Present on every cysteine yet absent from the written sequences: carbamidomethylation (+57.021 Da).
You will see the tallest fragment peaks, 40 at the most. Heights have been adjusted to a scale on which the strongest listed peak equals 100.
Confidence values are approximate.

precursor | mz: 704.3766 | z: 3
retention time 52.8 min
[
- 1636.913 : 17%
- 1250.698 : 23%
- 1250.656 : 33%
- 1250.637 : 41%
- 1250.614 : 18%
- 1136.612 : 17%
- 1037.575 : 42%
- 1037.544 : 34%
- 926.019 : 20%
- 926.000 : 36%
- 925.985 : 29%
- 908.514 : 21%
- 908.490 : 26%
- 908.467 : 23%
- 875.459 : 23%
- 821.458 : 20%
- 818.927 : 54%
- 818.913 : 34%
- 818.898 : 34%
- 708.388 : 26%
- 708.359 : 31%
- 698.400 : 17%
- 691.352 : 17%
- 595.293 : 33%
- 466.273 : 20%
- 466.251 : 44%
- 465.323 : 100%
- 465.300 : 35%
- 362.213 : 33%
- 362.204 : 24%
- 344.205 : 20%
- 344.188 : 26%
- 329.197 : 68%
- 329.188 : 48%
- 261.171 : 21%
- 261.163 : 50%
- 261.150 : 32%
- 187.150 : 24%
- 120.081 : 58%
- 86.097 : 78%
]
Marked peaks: [(86.097, "imm(L/I)"), (329.197, "y3"), (120.081, "imm(F)"), (261.163, "b2"), (466.251, "y4"), (818.913, "y16²⁺"), (1037.544, "y9"), (595.293, "y5"), (1250.656, "y12"), (925.985, "y18²⁺"), (708.388, "y6"), (908.490, "y8"), (362.204, "b3"), (875.459, "y17²⁺"), (821.458, "y7"), (691.352, "y6-NH3"), (1136.612, "y10")]
Assignment: LFTLGESLGGVESLIEHPGR
Conf.: 0.99
Mods: none
Formula: C94H151N25O30
Calculated monoisotopic mass: 2110.1059 Da
Intensity explained: 45%
Measured neutral mass: 2110.108 Da
Order taken from the database: L1-F2, G5-L8, P18-R20

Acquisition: Taxon: Streptomyces globisporus. Experimental condition: strain: M1 (rhizosphere isolate); material: mycelium (intracellular proteins); time: 3 days; extract: tryptic/Lys-C peptides of TCA-precipitated protein. Enzyme: trypsin. Instrument for these spectra: TripleTOF 5600.